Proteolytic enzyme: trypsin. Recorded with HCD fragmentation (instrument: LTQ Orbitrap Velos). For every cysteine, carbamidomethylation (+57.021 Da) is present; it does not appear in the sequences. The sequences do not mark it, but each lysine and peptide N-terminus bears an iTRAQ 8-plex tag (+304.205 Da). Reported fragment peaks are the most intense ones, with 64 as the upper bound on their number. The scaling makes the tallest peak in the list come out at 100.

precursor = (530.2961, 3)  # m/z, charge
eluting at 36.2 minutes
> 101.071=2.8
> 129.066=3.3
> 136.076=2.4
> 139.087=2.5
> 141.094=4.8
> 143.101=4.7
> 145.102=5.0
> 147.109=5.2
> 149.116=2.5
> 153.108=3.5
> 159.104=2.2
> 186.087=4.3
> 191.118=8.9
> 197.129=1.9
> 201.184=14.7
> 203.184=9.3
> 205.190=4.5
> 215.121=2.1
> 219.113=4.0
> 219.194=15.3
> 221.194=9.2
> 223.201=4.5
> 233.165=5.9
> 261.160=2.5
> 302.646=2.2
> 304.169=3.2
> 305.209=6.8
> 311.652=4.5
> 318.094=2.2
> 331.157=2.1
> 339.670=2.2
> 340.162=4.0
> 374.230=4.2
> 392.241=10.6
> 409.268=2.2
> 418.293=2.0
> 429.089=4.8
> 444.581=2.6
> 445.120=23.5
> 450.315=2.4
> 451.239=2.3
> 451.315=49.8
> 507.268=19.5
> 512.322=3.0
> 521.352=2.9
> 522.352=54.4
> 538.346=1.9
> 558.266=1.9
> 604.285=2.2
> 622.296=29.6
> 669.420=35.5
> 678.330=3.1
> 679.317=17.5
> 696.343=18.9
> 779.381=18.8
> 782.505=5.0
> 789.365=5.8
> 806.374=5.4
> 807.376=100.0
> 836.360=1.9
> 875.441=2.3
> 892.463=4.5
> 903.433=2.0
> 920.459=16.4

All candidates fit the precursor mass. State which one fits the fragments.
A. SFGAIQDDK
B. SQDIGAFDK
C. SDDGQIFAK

SDDGQIFAK, option C. Matched b and y ions per candidate: 2 for A, 2 for B and 10 for C.

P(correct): 99%
Explained peaks: 101.071: imm. Q | 186.087: internal-GQ | 191.118: internal-FA-CO | 219.113: internal-FA | 233.165: internal-IF-CO | 261.160: internal-IF | 305.209: cleaved tag | 392.241: b1 | 451.315: y1 | 507.268: b2 | 522.352: y2 | 604.285: b3-H2O | 622.296: b3 | 669.420: y3 | 679.317: b4 | 779.381: a5 | 782.505: y4 | 789.365: b5-H2O | 807.376: b5 | 892.463: a6 | 903.433: b6-NH3 | 920.459: b6